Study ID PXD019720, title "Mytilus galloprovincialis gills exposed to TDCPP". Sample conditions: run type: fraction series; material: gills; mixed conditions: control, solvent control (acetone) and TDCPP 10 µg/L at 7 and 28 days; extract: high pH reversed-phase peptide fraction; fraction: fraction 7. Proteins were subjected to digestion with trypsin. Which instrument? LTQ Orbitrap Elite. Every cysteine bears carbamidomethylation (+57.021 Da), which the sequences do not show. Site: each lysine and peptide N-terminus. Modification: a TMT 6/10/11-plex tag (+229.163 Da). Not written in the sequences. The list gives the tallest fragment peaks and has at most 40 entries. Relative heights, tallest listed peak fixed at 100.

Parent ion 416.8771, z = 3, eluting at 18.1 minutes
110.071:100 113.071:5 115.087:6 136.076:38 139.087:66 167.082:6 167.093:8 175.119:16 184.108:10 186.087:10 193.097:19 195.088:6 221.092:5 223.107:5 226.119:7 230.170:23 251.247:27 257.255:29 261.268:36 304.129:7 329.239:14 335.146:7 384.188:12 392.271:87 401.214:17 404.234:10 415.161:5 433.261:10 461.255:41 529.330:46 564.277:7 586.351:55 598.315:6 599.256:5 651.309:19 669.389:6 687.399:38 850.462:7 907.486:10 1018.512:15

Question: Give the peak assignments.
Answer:
  175.119 y1 +R
  401.214 y3 +PE
  564.277 y4 +Y
  651.309 y5 +S
  404.234 b2 +SS
  461.255 b3 +G
  598.315 b4 +H
  384.188 y3-NH3
  433.261 a3
  110.071 immonium H
  136.076 immonium Y
  230.170 intact tag

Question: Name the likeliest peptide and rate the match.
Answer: SSGHSYPER, near certain, 99%

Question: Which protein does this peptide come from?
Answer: LIM zinc-binding domain-containing protein (MGAL_10B092248A, A0A8B6FBW2), residues 92 to 100.